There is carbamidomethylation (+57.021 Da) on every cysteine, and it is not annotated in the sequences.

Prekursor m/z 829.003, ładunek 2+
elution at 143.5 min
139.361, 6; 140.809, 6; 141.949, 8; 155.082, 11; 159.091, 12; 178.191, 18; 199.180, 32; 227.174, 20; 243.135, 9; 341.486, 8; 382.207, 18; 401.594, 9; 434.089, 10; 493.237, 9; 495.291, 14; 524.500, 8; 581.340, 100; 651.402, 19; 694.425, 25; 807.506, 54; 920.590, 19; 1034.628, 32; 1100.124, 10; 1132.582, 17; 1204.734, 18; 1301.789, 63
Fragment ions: y5 = 581.34; y6 +I = 694.43; y7 +L = 807.51; y8 +I = 920.59; y9 +N = 1034.63; y11 +GL = 1204.73; y12 +P = 1301.79; y12++ = 651.40; b2 +IL = 227.17; a2 = 199.18; int(PG) = 155.08; int(LE) = 243.14; int(PGLN) = 382.21; int(PGLNI) = 495.29
Peptide call: ILEPGLNILIPVLD(-h2o)R (80%)

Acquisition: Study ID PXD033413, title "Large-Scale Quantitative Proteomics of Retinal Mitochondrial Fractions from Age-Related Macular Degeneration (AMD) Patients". Sample source (organism): Homo sapiens. Recorded for this sample: material: retinal pigment epithelium, organelle-enriched fraction; clinical group: early AMD (Minnesota Grading System stage 2). The digestion used trypsin. Spectrometer: Orbitrap Fusion Lumos.